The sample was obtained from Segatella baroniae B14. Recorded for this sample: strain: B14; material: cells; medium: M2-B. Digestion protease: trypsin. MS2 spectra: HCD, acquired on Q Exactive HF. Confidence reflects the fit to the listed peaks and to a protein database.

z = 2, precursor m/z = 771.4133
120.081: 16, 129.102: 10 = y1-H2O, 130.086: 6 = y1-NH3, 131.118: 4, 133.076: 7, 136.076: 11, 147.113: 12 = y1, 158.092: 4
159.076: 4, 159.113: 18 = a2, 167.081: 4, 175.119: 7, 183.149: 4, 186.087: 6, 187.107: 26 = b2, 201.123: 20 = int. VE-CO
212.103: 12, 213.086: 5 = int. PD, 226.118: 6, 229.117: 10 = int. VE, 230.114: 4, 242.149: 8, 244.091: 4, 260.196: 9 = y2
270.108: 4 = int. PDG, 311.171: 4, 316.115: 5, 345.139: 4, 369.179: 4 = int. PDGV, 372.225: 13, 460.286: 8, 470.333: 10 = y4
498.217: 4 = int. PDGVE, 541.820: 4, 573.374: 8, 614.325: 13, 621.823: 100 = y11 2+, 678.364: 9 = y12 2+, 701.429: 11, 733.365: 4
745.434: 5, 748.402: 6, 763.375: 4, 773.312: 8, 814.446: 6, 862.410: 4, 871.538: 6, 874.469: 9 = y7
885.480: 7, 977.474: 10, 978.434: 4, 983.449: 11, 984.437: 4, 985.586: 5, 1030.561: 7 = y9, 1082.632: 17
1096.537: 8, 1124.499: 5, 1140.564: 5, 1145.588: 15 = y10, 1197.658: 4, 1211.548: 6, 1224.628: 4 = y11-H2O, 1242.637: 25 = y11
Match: SVLPDGVEC[+71.0371]TPIIK
Estimated confidence: 70%
Neutral mass: 1540.812 Da